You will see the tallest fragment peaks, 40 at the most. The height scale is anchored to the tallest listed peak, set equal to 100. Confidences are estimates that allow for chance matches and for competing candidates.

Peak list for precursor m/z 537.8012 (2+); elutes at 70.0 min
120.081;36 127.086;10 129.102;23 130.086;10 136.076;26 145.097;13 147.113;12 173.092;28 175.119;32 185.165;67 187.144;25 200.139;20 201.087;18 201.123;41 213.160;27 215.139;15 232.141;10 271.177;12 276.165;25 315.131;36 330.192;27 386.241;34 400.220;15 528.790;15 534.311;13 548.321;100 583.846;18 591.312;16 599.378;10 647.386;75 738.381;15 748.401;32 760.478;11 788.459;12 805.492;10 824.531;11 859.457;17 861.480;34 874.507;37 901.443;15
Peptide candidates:
1) AENIVPLYR (prob. 0.99)
PTMs: none; Precursor mass error: +0.8 ppm; Intensity explained: 38%; Cleavages seen: 5 of 8; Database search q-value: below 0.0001; Protein match: Probable lipoprotein LpqZ (lpqZ, O50459); Taxon: Mycobacterium tuberculosis; Precursor neutral mass: 1073.588 Da
Matched peaks: {"175.119": "y1+", "548.321": "y4+", "647.386": "y5+", "760.478": "y6+", "874.507": "y7+", "201.087": "b2+", "315.131": "b3+", "173.092": "a2+", "528.790": "p-H2O++", "136.076": "imm Y"}

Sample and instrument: The material is from Mycobacterium tuberculosis H37Rv. Proteins were proteolysed with trypsin. Acquisition was done on Orbitrap Eclipse.